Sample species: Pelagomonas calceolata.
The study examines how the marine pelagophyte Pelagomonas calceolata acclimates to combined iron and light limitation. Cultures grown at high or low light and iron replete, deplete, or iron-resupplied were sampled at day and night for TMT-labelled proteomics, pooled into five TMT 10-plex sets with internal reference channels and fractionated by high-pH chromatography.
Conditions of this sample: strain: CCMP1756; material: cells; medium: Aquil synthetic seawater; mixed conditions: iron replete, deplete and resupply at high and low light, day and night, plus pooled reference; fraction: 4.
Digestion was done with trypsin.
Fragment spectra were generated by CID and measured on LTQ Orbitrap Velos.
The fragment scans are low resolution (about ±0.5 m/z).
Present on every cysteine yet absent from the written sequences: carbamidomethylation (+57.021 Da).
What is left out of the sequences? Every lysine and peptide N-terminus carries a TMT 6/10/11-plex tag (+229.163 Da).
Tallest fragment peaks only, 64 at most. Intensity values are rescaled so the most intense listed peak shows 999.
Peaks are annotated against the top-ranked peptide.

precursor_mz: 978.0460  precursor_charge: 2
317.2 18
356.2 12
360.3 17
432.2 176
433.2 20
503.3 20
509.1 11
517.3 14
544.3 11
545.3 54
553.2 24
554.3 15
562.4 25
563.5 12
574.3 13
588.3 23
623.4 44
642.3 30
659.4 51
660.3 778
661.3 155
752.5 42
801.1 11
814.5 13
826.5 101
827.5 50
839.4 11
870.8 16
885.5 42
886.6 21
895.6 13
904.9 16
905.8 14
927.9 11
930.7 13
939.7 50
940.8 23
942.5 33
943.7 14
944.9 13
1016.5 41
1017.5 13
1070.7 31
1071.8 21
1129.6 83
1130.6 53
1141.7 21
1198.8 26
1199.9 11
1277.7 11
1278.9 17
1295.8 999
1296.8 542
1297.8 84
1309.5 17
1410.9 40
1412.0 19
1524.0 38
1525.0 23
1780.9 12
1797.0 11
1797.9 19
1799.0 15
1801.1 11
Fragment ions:
- 826.5: y8+
- 939.7: y9+
- 1070.7: y10+
- 1141.7: y11+
- 1198.8: y12+
- 1295.8: y13+
- 1410.9: y14+
- 1524.0: y15+
- 317.2: b1+
- 432.2: b2+
- 545.3: b3+
- 660.3: b4+
- 814.5: b6+
- 885.5: b7+
- 1016.5: b8+
- 1129.6: b9+
- 562.4: y11-H2O++
- 642.3: b4-H2O+
- 433.2: b2+ iso1
- 661.3: b4+ iso1
- 827.5: y8+ iso1
- 886.6: b7+ iso1
- 940.8: y9+ iso1
- 1017.5: b8+ iso1
- 1071.8: y10+ iso1
- 1130.6: b9+ iso1
- 1199.9: y12+ iso1
- 1296.8: y13+ iso1
- 1412.0: y14+ iso1
- 1525.0: y15+ iso1
Hits:
- SDLDPGAMLPGVAILTR (prob. 99%)
Theoretical neutral mass: 1954.0760 Da
Precursor mass error: +0.7 ppm
Explained intensity: 84%
Backbone bonds with an ion: 9 of 16
Protein match: Uncharacterized protein (PCAL00307_LOCUS1706, A0A7S4E2F4)
Protein positions: 234-250
Order not fixed by the main ion series: P10-R17